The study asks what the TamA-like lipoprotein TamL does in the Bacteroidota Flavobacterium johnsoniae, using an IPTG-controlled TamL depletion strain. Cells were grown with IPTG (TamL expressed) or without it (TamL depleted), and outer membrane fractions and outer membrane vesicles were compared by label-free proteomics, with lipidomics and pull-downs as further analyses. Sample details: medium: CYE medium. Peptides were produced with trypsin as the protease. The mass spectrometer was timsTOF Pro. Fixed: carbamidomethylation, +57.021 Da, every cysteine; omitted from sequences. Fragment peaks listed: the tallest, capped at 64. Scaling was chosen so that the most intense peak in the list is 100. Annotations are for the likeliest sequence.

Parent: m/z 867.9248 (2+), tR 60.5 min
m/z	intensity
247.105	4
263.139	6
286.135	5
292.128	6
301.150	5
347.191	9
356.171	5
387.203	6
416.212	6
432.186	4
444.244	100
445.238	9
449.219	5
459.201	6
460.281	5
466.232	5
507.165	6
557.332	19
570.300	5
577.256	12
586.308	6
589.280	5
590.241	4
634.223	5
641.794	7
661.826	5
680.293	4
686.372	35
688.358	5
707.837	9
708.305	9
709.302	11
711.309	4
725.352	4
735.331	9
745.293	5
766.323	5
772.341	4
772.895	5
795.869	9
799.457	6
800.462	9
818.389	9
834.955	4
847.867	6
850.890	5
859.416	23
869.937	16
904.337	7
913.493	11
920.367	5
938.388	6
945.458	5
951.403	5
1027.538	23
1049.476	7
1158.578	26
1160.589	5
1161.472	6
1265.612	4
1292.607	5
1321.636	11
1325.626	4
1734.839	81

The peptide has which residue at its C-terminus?
Lysine, symbol K.

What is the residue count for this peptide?
Residue count: 15.

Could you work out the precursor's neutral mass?
The value is 1733.835 Da, the product of (m/z − 1.00728) and 2.

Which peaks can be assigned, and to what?
286.135 b3, 292.128 int(QY), 347.191 y3, 444.244 y4, 557.332 y5, 577.256 b5, 686.372 y6, 708.305 b6, 725.352 y12 2+, 799.457 y7, 818.389 y14 2+, 859.416 p-NH3 2+, 913.493 y8, 1027.538 y9, 1049.476 b9, 1158.578 y10, 1161.472 b10-NH3, 1321.636 y11, 1734.839 p

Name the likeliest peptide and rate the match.
VGEQYMNNIELPEAK, 99%

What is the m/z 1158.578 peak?
m/z 1158.578: y10, the last 10 residues (MNNIELPEAK), charge 1+.